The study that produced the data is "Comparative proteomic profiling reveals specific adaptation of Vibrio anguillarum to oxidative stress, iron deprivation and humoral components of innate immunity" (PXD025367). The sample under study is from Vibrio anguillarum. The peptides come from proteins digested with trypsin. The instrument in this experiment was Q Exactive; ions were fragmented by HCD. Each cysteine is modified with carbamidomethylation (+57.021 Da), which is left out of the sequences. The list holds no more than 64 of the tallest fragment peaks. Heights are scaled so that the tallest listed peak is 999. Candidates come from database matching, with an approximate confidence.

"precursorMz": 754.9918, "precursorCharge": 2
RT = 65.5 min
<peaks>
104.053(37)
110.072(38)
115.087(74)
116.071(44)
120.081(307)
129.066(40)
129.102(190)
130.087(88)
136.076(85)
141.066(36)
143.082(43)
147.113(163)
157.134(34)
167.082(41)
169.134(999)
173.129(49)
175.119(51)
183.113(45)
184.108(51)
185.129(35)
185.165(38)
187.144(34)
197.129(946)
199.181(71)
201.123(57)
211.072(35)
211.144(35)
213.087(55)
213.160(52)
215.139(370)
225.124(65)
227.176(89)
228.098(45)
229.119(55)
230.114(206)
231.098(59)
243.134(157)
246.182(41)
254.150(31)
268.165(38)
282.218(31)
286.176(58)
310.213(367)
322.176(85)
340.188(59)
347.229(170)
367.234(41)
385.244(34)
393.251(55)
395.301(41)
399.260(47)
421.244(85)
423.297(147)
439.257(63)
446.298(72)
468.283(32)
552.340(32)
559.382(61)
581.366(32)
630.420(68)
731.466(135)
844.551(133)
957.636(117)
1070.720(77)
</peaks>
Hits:
- ELPVILLTALVTVK (99%)
Theoretical neutral mass: 1507.9589 Da | Precursor mass error: +6.7 ppm | Explained intensity: 42% | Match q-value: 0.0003 | Observed mass: 1507.969 Da
Peak labels: {"a2": 215.139, "internal-LPV": 310.213, "y1-H2O": 129.102, "y3": 347.229, "y1": 147.113, "b2": 243.134, "internal-LPVI": 423.297, "y7": 731.466, "y8": 844.551, "y9": 957.636, "y1-NH3": 130.087, "b4-H2O": 421.244, "b3-H2O": 322.176, "y10": 1070.720, "y4": 446.298, "y6": 630.420, "b2-H2O": 225.124, "b4": 439.257, "y5": 559.382, "b3": 340.188, "internal-LTA": 286.176, "internal-LLTA": 399.260, "y2": 246.182, "internal-LTA-H2O": 268.165, "internal-TALV": 385.244, "b5": 552.340}